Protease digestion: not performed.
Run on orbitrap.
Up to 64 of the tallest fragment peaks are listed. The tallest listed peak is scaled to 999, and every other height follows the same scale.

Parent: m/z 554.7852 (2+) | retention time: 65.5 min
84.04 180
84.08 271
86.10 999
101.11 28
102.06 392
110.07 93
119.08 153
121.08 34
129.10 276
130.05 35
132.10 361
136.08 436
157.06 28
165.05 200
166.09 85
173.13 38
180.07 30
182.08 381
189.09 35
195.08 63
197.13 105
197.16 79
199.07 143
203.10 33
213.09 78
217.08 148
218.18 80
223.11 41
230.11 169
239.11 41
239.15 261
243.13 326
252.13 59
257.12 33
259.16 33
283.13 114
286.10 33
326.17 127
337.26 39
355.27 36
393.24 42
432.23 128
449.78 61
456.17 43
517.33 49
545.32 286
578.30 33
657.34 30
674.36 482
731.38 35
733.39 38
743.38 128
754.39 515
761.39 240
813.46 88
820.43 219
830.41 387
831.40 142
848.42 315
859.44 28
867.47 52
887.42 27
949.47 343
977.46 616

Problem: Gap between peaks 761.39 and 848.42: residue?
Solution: The difference is 87.03, which corresponds to serine (S), residue mass 87.03.

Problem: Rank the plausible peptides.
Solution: RQFLESSEL
How sure: high, 99%

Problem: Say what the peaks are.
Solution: 132.10 is y(1), 432.23 is b(3), 545.32 is b(4), 674.36 is b(5), 761.39 is b(6), 848.42 is b(7), 977.46 is b(8), 243.13 is y(2)-H2O, 657.34 is b(5)-NH3, 743.38 is b(6)-H2O, 830.41 is b(7)-H2O, 831.40 is b(7)-NH3, 517.33 is a(4), 733.39 is a(6), 820.43 is a(7), 949.47 is a(8), 189.09 is int. ES-CO, 199.07 is int. ES-H2O, 217.08 is int. ES, 84.04 is imm. E-H2O, 86.10 is imm. L/I, 102.06 is imm. E

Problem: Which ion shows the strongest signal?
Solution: At m/z 86.10: imm. L/I, corresponding to the immonium ion of leucine or isoleucine.